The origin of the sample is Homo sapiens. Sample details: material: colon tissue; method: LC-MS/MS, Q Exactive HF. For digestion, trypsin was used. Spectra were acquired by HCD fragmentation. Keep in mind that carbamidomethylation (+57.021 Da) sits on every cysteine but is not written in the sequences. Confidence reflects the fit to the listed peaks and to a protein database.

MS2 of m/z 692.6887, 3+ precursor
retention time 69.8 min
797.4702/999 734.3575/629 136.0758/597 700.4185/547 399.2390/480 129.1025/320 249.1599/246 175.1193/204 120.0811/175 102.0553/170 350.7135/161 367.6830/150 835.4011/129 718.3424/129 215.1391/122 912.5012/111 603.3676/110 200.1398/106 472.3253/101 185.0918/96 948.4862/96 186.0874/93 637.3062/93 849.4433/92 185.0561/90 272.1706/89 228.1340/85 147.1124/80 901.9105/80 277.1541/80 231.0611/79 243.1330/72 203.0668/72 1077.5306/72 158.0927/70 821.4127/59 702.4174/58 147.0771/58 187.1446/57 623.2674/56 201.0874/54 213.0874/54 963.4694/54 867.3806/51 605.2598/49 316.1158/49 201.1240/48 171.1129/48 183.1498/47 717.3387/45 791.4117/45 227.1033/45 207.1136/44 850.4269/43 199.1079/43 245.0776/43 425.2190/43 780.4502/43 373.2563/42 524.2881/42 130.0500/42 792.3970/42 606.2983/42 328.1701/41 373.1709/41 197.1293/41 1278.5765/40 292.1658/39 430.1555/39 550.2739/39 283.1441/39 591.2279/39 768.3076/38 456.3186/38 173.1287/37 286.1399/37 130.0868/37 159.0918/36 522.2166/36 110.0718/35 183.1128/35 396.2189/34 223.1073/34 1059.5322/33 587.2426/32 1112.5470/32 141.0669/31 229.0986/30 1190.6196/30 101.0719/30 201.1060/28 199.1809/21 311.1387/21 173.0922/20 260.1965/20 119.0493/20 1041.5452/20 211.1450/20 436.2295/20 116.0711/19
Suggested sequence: DDYKTLINAEDPPMVVVR as its M+1 isotope [0.90]
Modified residues: none | Backbone bonds with an ion: 13 of 17 | Observed mass: 2075.044 Da (M+1 peak) | Order not fixed by the main ion series: Y3-K4
Identified fragments:
y7: 797.4702
immonium Y: 136.0758
y6: 700.4185
y7++: 399.2390
y1: 175.1193
immonium E: 102.0553
y6++: 350.7135
b6-H2O: 718.3424
internal-TL: 215.1391
y8: 912.5012
y5: 603.3676
internal-IN-CO: 200.1398
y4: 472.3253
internal-DP-CO: 185.0918
internal-NA: 186.0874
b7: 849.4433
internal-IN: 228.1340
b2: 231.0611
a2: 203.0668
y1-NH3: 158.0927
internal-TL-CO: 187.1446
b5: 623.2674
internal-AE: 201.0874
internal-DP: 213.0874
b8: 963.4694
b5-H2O: 605.2598
internal-AED: 316.1158
internal-ED: 245.0776
b7++: 425.2190
y7-NH3: 780.4502
y3: 373.2563
internal-PPMVV: 524.2881
internal-PMV: 328.1701
internal-TL-H2O: 197.1293
b11: 1278.5765
internal-YK: 292.1658
internal-NAED: 430.1555
internal-KTLI: 456.3186
b4: 522.2166
internal-PM: 229.0986
internal-PM-CO: 201.1060
internal-AE-CO: 173.0922
y9: 1041.5452